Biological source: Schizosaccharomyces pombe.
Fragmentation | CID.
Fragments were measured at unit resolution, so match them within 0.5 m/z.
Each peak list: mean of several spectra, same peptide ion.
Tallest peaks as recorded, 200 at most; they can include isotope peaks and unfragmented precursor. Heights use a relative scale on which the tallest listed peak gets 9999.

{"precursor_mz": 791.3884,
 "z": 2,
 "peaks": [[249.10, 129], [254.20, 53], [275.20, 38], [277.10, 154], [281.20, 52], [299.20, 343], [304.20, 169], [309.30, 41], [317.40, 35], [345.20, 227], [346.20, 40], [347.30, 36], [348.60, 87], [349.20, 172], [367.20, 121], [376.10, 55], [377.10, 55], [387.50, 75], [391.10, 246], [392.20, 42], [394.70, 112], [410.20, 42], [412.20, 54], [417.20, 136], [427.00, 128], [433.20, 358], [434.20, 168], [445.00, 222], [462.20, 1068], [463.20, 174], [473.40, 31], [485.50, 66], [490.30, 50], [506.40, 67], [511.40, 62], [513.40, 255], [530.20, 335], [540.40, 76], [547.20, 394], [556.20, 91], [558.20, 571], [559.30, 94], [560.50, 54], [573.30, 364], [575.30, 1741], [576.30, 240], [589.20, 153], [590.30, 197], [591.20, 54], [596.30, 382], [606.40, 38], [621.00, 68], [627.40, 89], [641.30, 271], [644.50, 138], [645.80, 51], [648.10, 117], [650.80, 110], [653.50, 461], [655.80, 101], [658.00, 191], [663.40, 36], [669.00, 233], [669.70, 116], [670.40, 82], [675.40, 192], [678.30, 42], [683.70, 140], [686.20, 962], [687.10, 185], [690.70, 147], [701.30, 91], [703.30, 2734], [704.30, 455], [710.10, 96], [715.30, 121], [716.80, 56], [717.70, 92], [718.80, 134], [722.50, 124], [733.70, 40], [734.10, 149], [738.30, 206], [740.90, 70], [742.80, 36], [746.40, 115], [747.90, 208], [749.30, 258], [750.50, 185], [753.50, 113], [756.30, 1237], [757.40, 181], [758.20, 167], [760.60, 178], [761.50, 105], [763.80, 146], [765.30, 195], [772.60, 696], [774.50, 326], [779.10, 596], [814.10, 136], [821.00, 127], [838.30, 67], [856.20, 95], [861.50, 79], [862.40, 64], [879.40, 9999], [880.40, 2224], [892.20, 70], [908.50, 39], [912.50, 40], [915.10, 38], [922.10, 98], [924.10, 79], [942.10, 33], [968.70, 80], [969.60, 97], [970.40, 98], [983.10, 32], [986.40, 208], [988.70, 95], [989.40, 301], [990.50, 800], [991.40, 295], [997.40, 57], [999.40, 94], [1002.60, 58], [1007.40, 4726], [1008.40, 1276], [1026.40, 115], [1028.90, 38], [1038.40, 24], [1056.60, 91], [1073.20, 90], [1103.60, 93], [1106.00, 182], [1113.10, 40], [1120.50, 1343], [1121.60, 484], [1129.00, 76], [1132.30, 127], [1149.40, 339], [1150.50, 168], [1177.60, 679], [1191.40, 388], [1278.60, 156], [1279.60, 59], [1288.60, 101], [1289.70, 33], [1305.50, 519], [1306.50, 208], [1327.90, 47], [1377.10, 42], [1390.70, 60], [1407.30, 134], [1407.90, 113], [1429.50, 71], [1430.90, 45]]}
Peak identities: 391.10 -> b3, 392.20 -> b3+i, 433.20 -> y3, 462.20 -> b4, 463.20 -> b4+i, 547.20 -> a5, 558.20 -> b5-17, 559.30 -> b5-17+i, 575.30 -> b5, 576.30 -> b5+i, 653.50 -> y10^2, 686.20 -> b6-17, 687.10 -> b6-17+i, 703.30 -> b6, 704.30 -> b6+i, 879.40 -> y6, 880.40 -> y6+i, 986.40 -> b8, 989.40 -> y7-18, 990.50 -> y7-17, 991.40 -> y7-17+i, 1007.40 -> y7, 1008.40 -> y7+i, 1120.50 -> y8, 1149.40 -> b9, 1150.50 -> b9+i, 1191.40 -> y9, 1305.50 -> y10, 1306.50 -> y10+i
Sequence: YINALQPWYEER (firm)
Mods: none
Theoretical neutral mass: 1580.7623 Da
Matched intensity: 65%
Bond coverage: 7 of 11
Protein match: V-type proton ATPase catalytic subunit A (vma1, P31406)
Protein positions: 465-476
Taxon: Schizosaccharomyces pombe
Residues the ladder does not order: Y1-I2, P7-W8, E10-R12